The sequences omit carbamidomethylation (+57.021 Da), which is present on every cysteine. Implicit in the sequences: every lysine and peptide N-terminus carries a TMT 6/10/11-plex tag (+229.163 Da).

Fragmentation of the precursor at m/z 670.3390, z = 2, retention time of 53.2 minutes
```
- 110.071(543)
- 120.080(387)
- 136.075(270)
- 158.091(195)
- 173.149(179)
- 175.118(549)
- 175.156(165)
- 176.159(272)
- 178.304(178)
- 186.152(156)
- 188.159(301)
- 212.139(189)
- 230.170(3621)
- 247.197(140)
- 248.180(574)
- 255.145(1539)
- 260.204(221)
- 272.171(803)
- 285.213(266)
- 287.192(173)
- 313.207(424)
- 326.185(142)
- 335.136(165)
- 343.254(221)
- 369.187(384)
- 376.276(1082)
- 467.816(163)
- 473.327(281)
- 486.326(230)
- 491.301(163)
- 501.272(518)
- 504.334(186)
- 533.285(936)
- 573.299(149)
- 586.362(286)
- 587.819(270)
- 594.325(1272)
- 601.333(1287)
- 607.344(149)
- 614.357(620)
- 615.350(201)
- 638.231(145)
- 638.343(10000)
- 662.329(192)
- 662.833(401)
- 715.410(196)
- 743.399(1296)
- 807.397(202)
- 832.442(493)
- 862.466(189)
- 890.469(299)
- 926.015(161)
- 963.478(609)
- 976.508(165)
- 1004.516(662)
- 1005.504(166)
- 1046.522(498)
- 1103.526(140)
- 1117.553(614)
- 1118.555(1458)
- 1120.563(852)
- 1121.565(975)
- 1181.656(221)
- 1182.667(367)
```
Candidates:
- M[Oxidation]MGIEFNPR - 95%
PTMs: oxidation on M1
Monoisotopic mass: 1338.6627 Da
Precursor mass error: +0.5 ppm
Cleavages seen: 6 of 8
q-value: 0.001
Termini: one end was not made by the enzyme
What each peak is:
175.118 → y1
272.171 → y2
533.285 → y4
662.329 → y5
832.442 → y7
963.478 → y8
807.397 → b5
158.091 → y1-NH3
255.145 → y2-NH3
369.187 → y3-NH3
501.272 → b3-CH4SO
614.357 → b4-CH4SO
743.399 → b5-CH4SO
890.469 → b6-CH4SO
1004.516 → b7-CH4SO
638.343 → precursor-CH4SO++
120.080 → imm(F)
230.170 → intact tag

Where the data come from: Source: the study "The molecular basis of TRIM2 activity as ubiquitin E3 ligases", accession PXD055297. Species in the dataset: Homo sapiens and Mus musculus. Recorded for this sample: method: TMT isobaric labelling, high pH reversed-phase fractionation, nanoLC-MS/MS DDA; fraction: fraction 3. The digesting enzyme was trypsin. The spectra were recorded with HCD fragmentation.